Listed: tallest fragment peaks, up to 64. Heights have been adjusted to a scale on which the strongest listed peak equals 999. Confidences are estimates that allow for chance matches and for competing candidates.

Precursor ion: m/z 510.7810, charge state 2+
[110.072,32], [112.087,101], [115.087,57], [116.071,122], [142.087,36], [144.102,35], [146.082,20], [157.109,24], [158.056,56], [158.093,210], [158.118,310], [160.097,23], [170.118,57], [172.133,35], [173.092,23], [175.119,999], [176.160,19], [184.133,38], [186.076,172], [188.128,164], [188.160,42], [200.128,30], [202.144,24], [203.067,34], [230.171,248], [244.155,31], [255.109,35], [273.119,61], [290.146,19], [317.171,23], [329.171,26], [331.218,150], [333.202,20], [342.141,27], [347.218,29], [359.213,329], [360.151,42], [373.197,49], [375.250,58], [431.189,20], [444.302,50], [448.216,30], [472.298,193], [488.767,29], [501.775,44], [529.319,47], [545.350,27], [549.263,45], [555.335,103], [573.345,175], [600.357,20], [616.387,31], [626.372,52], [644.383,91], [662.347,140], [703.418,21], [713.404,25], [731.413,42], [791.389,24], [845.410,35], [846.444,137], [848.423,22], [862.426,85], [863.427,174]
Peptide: [TMT6plex]-ELTASDR (99%)
PTMs: a TMT 6/10/11-plex tag on the N-terminus
Chemical formula: C39[13C]4H74N11[15N]O16
Monoisotopic mass: 1019.5450 Da
Precursor error: +2.4 ppm
Matched intensity: 63%
Cleavages seen: 6 of 6
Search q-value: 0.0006
Protein: Titin (Ttn, A2ASS6)
Position in protein: 5040-5046
Precursor neutral mass: 1019.547 Da
Order not fixed by the main ion series: none
Interpreted peaks: 112.087 -> imm(R-NH3); 157.109 -> y1-H2O; 158.093 -> y1-NH3; 173.092 -> internal TA; 175.119 -> y1; 203.067 -> internal SD; 230.171 -> intact tag; 273.119 -> y2-NH3; 290.146 -> y2; 331.218 -> a1; 359.213 -> b1; 360.151 -> y3-NH3; 431.189 -> y4-NH3; 444.302 -> a2; 448.216 -> y4; 472.298 -> b2; 501.775 -> precursor-H2O^2; 545.350 -> a3; 549.263 -> y5; 555.335 -> b3-H2O; 573.345 -> b3; 616.387 -> a4; 626.372 -> b4-H2O; 644.383 -> b4; 662.347 -> y6; 703.418 -> a5; 713.404 -> b5-H2O; 731.413 -> b5; 846.444 -> b6

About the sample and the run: The sample originates from Mus musculus. Experimental condition: strain: C57BL/6 background; material: tibialis anterior muscle; health: mixed: healthy and Duchenne muscular dystrophy models; time: 80 weeks of age; multiplexed genotypes: wild type, mdx, mdx52 (3 mice each); fraction: IEF fraction 32. The peptides result from digestion with trypsin. Run on Q Exactive, fragmented with HCD.